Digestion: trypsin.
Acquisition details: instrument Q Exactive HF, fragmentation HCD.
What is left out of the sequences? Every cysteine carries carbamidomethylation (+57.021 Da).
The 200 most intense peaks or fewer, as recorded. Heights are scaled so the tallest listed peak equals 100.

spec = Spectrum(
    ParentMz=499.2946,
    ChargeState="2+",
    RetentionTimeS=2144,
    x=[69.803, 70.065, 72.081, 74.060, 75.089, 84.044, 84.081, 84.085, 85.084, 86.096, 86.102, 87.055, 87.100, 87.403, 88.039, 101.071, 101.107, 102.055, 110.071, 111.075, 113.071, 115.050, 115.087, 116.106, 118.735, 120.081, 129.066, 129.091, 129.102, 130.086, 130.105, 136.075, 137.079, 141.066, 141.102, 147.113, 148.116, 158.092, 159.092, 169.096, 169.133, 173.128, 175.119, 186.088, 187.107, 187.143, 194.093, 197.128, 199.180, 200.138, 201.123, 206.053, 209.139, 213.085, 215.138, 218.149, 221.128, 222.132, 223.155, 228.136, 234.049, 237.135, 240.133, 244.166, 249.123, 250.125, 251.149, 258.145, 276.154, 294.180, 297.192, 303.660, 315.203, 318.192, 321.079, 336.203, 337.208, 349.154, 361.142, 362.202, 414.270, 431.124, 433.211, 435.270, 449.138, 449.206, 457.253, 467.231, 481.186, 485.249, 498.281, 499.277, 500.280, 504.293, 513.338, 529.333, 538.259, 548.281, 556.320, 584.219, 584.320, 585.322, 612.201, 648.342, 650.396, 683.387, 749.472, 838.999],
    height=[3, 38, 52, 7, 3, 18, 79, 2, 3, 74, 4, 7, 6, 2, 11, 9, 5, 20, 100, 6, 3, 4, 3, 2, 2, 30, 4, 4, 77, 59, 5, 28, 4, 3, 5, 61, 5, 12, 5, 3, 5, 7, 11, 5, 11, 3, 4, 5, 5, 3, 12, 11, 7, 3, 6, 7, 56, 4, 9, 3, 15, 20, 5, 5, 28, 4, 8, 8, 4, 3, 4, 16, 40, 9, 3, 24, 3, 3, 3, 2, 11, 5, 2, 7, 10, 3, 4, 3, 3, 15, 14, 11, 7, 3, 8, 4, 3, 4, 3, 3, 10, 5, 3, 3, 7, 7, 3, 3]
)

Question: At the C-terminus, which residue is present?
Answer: K (lysine).

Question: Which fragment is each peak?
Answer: 70.07 is imm. P, 72.08 is imm. V, 74.06 is a1, 84.08 is imm. K-17, 85.08 is imm. K-17 13C, 101.11 is imm. K, 110.07 is imm. H, 111.08 is imm. H 13C, 120.08 is imm. F, 129.10 is y1-18, 130.09 is y1-17, 130.11 is y1-18 13C, 141.10 is internal-PA-28, 147.11 is y1, 148.12 is y1 13C, 169.10 is internal-PA, 169.13 is internal-VP-28, 197.13 is internal-VP, 200.14 is y2-18, 201.12 is y2-17, 209.14 is internal-VH-28, 218.15 is y2, 221.13 is a2, 222.13 is a2 13C, 237.14 is internal-VH, 249.12 is b2, 250.13 is b2 13C, 297.19 is y3-18, 315.20 is y3, 336.20 is internal-VHV, 337.21 is internal-VHV 13C, 414.27 is y4, 435.27 is internal-VHVV, 457.25 is a4, 485.25 is b4, 513.34 is y5, 556.32 is a5, 584.32 is b5, 585.32 is b5 13C, 650.40 is y6, 683.39 is b6, 749.47 is y7

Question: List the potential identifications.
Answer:
  TFVHVVPAK, 0.99

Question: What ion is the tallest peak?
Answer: The annotation at m/z 110.071 is imm. H, which stands for the immonium ion of histidine.